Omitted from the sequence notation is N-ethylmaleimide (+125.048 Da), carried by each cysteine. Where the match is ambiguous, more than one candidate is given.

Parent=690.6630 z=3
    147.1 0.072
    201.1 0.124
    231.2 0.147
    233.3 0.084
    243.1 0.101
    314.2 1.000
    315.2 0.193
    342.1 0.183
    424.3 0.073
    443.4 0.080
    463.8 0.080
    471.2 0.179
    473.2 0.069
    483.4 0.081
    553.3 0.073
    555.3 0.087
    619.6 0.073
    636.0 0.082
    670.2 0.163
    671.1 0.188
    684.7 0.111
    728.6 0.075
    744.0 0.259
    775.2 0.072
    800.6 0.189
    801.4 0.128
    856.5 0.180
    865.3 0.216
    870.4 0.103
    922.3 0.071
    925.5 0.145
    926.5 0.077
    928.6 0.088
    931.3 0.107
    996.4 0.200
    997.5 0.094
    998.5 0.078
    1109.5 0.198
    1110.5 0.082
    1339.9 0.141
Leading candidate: CLELFTELAEDKENYK, 0.99
Modified residues: only the fixed ones | Calculated monoisotopic mass: 2068.9663 Da | Error: +0.4 ppm | Matched intensity: 61% | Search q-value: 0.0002 | Order taken from the database: C1-L2, T6-E7, E10-K12, N14-Y15
Fragment assignments:
    147.1 0.072 y1
    201.1 0.124 a1
    231.2 0.147 unassigned
    233.3 0.084 unassigned
    243.1 0.101 unassigned
    314.2 1.000 a2
    315.2 0.193 unassigned
    342.1 0.183 b2
    424.3 0.073 y3
    443.4 0.080 unassigned
    463.8 0.080 unassigned
    471.2 0.179 b3
    473.2 0.069 unassigned
    483.4 0.081 unassigned
    553.3 0.073 y4
    555.3 0.087 y9++
    619.6 0.073 unassigned
    636.0 0.082 unassigned
    670.2 0.163 y11++
    671.1 0.188 unassigned
    684.7 0.111 parent-H2O+++
    728.6 0.075 unassigned
    744.0 0.259 y12++
    775.2 0.072 unassigned
    800.6 0.189 y13++
    801.4 0.128 unassigned
    856.5 0.180 unassigned
    865.3 0.216 y14++
    870.4 0.103 unassigned
    922.3 0.071 unassigned
    925.5 0.145 y7
    926.5 0.077 y7 iso1
    928.6 0.088 unassigned
    931.3 0.107 unassigned
    996.4 0.200 y8
    997.5 0.094 y8 iso1
    998.5 0.078 unassigned
    1109.5 0.198 y9
    1110.5 0.082 y9 iso1
    1339.9 0.141 unassigned

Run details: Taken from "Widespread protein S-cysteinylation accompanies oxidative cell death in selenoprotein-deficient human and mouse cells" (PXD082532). The study's record names Homo sapiens and Mus musculus. Recorded for this sample: extract: in-gel tryptic digest. Proteins were subjected to digestion with trypsin. The mass spectrometer used was Orbitrap Fusion Lumos, with HCD as the fragmentation method. Fragments were measured at unit resolution, so match them within 0.5 m/z.